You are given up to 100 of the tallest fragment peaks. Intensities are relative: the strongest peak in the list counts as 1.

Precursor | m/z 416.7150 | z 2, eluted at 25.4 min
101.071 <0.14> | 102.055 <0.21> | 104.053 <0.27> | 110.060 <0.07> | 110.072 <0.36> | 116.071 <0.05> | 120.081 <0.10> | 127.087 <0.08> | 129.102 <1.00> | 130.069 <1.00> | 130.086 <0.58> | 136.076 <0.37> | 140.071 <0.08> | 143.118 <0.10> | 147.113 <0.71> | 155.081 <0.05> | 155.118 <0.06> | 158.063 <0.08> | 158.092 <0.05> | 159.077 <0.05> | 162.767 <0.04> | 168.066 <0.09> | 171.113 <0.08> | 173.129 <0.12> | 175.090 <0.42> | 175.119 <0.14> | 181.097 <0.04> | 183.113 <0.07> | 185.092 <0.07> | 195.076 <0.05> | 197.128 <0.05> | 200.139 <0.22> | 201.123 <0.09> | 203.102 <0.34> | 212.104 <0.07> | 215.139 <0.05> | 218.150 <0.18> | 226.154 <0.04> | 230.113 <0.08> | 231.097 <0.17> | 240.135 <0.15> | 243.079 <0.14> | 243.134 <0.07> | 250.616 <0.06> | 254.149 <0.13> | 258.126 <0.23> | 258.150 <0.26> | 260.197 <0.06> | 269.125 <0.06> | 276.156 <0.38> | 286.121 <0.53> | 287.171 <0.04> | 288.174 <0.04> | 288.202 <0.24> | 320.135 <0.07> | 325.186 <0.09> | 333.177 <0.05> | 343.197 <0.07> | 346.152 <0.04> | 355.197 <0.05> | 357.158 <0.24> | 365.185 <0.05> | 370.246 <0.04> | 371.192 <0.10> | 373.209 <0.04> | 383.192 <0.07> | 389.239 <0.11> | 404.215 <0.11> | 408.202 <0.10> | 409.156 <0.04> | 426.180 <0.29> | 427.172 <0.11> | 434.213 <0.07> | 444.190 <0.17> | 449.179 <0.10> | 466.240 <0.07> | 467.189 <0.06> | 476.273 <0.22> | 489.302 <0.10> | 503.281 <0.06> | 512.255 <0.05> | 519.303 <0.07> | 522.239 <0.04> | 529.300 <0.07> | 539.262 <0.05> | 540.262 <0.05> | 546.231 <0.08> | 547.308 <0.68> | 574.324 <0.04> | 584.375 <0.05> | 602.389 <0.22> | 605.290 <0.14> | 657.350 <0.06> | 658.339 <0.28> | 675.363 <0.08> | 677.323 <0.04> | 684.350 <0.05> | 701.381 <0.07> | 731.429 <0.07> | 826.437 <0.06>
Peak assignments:
y1 +K: 147.113
y2 +E: 276.156
y3 +I: 389.239
y4 +S: 476.273
y5 +A: 547.308
y6 +Q: 675.363
b1 +[+26.0157]-M: 158.063
b2 +Q: 286.121
b3 +A: 357.158
b4 +S: 444.190
y1-18: 129.102
y1-17: 130.086
y5-18: 529.300
y6-18: 657.350
y6-17: 658.339
b4-18: 426.180
b5-18: 539.262
a1: 130.069
a2: 258.126
precursor-17^2+: 408.202
int(AS): 159.077
int(SI-28): 173.129
int(SI-18): 183.113
int(SI): 201.123
int(IE-28): 215.139
int(IE): 243.134
immonium Q: 101.071
immonium E: 102.055
immonium M: 104.053
Top candidate: [+26.0157]-MQASIEK 0.90
Mods: an acetaldehyde adduct on the N-terminus
Precursor mass error: -0.7 ppm
Share of listed intensity explained: 53%
From protein: Nucleophosmin (NPM1, P06748)
Protein positions: 251-257
Stretches of unproven order: none

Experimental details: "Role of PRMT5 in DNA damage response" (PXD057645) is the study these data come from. The sample material stems from Homo sapiens. Digestion protease: trypsin. The instrument in this experiment was Orbitrap Exploris 240; ions were fragmented by HCD.